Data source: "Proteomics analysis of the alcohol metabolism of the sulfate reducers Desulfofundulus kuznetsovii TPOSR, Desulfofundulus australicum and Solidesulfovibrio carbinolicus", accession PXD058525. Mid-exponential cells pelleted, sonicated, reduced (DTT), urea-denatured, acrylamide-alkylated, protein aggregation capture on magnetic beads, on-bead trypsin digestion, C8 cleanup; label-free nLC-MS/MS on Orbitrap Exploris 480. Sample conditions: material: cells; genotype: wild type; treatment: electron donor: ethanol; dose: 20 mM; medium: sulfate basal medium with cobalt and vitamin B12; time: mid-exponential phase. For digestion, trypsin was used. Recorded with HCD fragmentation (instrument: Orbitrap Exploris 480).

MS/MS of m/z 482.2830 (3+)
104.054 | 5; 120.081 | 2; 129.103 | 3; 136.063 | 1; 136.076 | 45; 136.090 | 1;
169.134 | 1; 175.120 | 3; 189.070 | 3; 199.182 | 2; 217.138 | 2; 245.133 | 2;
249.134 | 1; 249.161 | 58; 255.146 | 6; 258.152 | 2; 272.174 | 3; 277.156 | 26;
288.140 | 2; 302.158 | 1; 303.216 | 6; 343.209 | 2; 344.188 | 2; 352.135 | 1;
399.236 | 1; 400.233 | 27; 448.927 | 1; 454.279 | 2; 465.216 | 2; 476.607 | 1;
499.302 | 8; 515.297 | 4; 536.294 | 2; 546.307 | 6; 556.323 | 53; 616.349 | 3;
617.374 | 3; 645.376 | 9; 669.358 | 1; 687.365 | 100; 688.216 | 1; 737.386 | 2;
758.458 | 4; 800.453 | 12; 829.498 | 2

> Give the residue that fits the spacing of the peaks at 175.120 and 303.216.
Here the gap is 128.096, a match for lysine (K) with its residue mass of 128.095.

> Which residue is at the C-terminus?
Arginine, i.e. R.

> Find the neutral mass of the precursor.
A neutral mass of 1443.827 Da follows from (m/z − 1.00728) × 3.

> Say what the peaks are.
ion	m/z
y1	175.120
y2	303.216
y4	515.297
y4(2+)	258.152
y5	616.349
b3	399.236
b4	546.307
b5	645.376
b6	758.458
b7	829.498
y3-H2O	400.233
precursor-NH3(3+)	476.607
immonium F	120.081

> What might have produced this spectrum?
  RLEFVLATPDKR (secure)
Probable co-eluting peptide: YLMGVGAPR, charge 2, m/z 482.26; its peaks: y2 272.174, b2 277.156, y3 343.209, b4 465.216, y5 499.302, y6 556.323, y7 687.365, y8 800.453